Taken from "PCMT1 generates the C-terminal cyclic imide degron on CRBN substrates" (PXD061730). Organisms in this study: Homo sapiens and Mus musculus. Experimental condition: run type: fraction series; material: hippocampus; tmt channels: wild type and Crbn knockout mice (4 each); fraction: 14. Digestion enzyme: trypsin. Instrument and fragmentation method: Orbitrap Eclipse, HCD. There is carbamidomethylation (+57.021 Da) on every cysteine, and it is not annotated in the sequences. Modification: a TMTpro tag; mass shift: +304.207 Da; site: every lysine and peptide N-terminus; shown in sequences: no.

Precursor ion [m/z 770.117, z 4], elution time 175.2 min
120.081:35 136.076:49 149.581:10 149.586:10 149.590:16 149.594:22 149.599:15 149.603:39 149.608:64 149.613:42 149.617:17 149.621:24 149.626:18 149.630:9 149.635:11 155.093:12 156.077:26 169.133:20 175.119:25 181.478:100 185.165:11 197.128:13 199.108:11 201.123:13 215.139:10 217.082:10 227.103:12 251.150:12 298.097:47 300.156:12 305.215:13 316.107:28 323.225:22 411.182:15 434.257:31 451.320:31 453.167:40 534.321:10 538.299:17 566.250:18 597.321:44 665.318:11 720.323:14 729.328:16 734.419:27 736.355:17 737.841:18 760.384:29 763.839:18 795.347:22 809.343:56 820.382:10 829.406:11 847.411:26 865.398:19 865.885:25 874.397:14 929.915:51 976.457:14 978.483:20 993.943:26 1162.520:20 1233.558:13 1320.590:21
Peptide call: EYYSEADASHCIQQILEAVLHCH - 99%
Molecular formula: C127[13C]7H202N34[15N]2O43S2; Monoisotopic mass: 3076.4343 Da; Termini: one end was not made by the enzyme
Ion assignments: Imm-Y 136.076; y1 156.077; SE internal 217.082; LH internal 251.150; y2-18 298.097; EAV internal 300.156; intact tag 305.215; y2 316.107; HCI internal 411.182; b1 434.257; y3 453.167; y4 566.250; b2 597.321; y5 665.318; b10-18^2 720.323; b10^2 729.328; y6 736.355; b3 760.384; b11^2 809.343; b4-18 829.406; b4 847.411; y7 865.398; b12^2 865.885; b13^2 929.915; b5 976.457; y8 978.483; b14^2 993.943; b7 1162.520; b8 1233.558; b9 1320.590